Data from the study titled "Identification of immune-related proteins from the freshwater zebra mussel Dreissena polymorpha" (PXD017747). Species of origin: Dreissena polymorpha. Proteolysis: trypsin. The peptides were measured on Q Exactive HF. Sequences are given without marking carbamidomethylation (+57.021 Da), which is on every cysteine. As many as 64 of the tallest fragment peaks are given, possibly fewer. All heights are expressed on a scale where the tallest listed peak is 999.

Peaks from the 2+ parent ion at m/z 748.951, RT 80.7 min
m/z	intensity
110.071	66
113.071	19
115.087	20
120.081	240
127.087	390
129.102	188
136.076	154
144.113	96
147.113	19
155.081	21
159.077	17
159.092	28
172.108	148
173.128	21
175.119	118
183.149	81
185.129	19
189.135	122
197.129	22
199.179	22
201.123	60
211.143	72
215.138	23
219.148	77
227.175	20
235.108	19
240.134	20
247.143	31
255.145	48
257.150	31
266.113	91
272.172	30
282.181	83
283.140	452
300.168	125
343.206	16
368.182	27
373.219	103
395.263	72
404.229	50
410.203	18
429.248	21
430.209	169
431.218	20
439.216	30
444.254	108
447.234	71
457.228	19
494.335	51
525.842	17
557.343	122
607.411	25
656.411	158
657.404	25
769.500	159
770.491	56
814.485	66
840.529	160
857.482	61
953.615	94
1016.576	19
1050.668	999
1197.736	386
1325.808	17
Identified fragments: {"175.119": "y1 +R", "373.219": "y3 +PT", "444.254": "y4 +A", "557.343": "y5 +L", "656.411": "y6 +V", "769.500": "y7 +L", "840.529": "y8 +A", "953.615": "y9 +L", "1050.668": "y10 +P", "525.842": "y10^2", "1197.736": "y11 +F", "1325.808": "y12 +Q", "300.168": "b2 +K[+43.0058]Q", "447.234": "b3 +F", "283.140": "b2-NH3", "430.209": "b3-NH3", "144.113": "a1", "272.172": "a2", "183.149": "internal PL-CO", "185.129": "internal LA", "211.143": "internal PL", "282.181": "internal PLA", "395.263": "internal PLAL", "429.248": "internal FPLA", "494.335": "internal PLALV", "120.081": "imm. F"}
Proposed peptides: {"K[+43.0058]QFPLALVLAPTR": "85%"}
Modified residues: carbamylation on K1; Chemical formula: C70H117N19O17; Calculated monoisotopic mass: 1495.8875 Da; Cleavages seen: 11 of 12; Source protein: RNA helicase (DPMN_135998, A0A9D4JDD9); Location: 378-390; Protein's organism: Dreissena polymorpha; Neutral mass: 1495.887 Da; Residues whose order the peaks leave open: P11-T12